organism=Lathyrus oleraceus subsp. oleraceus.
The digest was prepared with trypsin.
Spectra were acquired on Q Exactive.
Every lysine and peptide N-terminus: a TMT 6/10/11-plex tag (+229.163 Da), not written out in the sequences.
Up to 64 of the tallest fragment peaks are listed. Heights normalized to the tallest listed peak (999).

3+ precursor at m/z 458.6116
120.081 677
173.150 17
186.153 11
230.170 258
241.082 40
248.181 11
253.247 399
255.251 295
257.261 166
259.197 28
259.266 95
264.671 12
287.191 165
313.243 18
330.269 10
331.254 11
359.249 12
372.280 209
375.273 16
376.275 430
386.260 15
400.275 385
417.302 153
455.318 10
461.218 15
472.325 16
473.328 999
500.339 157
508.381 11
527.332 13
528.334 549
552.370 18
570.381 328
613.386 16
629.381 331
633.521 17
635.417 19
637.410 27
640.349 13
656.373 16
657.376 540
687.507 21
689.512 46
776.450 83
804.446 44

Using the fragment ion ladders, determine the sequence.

The 3+ precursor ion, m/z 458.6116, has neutral mass 1372.813 Da.

With water plus a proton (19.018) as the starting point, the y ladder from the C-terminus reads:
y1 376.275: +357.257 = K(+229.16)
y2 473.328: +97.053 = P
y3 570.381: +97.053 = P
Going from the last y ion to the whole peptide (MH+): 803.44 = unidentified residues

The b-ion series, read from the N-terminus, with a start of 1.007 (one proton):
b1 287.191: +286.184 = G with the terminal +229.16
b2 400.275: +113.084 = L/I
b3 528.334: +128.059 = Q
b4 657.376: +129.042 = E
b5 804.446: +147.070 = F
From: last b ion; to: whole peptide (MH+ - H2O); difference: 551.36 = unidentified residues

The peptide matched here is GLQEFPPK; its mass is calculated as 1372.812 Da. Caveat: nothing in these steps tells L from I.

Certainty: 99%
Assignments:
mz,ion
376.275,y1
473.328,y2
570.381,y3
287.191,b1
400.275,b2
528.334,b3
657.376,b4
804.446,b5
359.249,y1-NH3
455.318,y2-H2O
552.370,y3-H2O
640.349,b4-NH3
259.197,a1
372.280,a2
500.339,a3
629.381,a4
776.450,a5
120.081,Imm-F
230.170,cleaved tag